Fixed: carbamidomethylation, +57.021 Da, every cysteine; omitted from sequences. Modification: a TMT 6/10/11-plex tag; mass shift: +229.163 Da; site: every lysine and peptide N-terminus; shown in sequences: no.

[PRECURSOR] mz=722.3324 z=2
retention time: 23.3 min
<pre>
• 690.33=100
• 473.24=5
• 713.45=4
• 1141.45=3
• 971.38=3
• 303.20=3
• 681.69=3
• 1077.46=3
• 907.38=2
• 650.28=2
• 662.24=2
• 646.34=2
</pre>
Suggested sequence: QDFNM(ox)MEQR, 0.55; or QDFNMM(ox)EQR, 0.35
Source protein: Gamma-adducin (ADD3, Q9UEY8)
Position in protein: 47-55
Neutral mass: 1442.650 Da
Assignments (top candidate):
<pre>
• 690.33=100 none
• 473.24=5 b2
• 713.45=4 p-H2O++
• 1141.45=3 b7
• 971.38=3 y7
• 303.20=3 y2
• 681.69=3 none
• 1077.46=3 none
• 907.38=2 none
• 650.28=2 none
• 662.24=2 none
• 646.34=2 none
</pre>

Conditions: Source species: Homo sapiens. The sample: run type: fraction series; strain: Jurkat; material: cells; health: T-cell acute lymphoblastic leukemia cell line; time: 4 hours; tmt channels: vehicle (DMSO) x3, ALV1 1 µM, ALV2 1 µM; fraction: 5. The sample was digested using trypsin. Measured on Orbitrap Fusion Lumos (CID). Low-resolution MS/MS; allow 0.5 m/z on fragment masses.